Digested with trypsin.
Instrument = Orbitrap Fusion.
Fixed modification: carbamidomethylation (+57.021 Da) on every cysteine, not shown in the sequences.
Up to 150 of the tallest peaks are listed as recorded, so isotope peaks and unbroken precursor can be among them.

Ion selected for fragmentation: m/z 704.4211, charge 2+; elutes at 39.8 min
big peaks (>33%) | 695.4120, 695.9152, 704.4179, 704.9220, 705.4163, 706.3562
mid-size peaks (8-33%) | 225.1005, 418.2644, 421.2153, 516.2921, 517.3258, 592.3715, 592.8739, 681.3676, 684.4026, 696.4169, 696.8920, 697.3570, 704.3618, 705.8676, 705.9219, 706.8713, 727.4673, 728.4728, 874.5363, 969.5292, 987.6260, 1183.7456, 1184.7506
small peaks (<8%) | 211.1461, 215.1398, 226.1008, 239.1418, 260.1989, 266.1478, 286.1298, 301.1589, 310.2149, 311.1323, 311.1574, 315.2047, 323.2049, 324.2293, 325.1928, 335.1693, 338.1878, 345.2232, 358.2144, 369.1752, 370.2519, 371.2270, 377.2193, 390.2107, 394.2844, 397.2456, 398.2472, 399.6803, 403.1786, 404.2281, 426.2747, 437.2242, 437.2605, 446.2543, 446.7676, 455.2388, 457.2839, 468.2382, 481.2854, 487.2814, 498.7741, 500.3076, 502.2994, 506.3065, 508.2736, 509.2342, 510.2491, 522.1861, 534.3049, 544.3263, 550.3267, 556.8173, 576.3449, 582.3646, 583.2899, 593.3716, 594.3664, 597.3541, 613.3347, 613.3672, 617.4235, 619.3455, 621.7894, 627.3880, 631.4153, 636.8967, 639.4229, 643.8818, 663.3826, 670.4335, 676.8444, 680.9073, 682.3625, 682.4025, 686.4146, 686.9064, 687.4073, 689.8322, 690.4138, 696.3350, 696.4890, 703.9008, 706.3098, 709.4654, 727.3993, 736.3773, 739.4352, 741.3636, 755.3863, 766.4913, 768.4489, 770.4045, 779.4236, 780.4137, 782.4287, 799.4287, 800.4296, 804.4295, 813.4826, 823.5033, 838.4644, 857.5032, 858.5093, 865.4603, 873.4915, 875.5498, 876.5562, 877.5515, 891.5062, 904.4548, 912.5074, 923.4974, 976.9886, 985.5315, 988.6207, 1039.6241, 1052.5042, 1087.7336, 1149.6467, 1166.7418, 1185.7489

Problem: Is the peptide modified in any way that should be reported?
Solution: No.

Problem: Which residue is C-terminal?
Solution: Lysine, i.e. K.

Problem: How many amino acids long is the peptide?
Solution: Length: 13 residues.

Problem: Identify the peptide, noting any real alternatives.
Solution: HSPVLFPIVGTLK (almost certain)

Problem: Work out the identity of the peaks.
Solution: 215.1398: internal TL, 225.1005: b2, 260.1989: y2, 371.2270: internal IVGT, 397.2456: internal SPVL, 418.2644: y4, 421.2153: b4, 437.2605: b8-H2O++, 446.2543: b8++, 500.3076: y5-NH3, 506.3065: a5, 516.2921: b5-H2O, 517.3258: y5, 534.3049: b5, 592.3715: y11++, 592.8739: y11++ isotope, 593.3716: y11++ 2nd isotope, 627.3880: y12-NH3++, 681.3676: b6, 695.4120: parent-H2O++, 695.9152: parent-H2O++ isotope, 696.4169: parent-H2O++ 2nd isotope, 704.4179: parent++, 704.9220: parent++ isotope, 709.4654: y7-H2O, 727.4673: y7, 728.4728: y7 isotope, 857.5032: y8-NH3, 858.5093: y8-NH3 isotope, 873.4915: b8-H2O, 874.5363: y8, 891.5062: b8, 987.6260: y9, 988.6207: y9 isotope, 1183.7456: y11, 1184.7506: y11 isotope, 1185.7489: y11 2nd isotope

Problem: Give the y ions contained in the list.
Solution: y2, y4, y5, y7, y8, y9 and y11.

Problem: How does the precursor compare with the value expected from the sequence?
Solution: Calculated m/z 704.4216 implies an error of -0.7 ppm.

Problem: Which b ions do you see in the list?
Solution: b2, b4, b5, b6 and b8.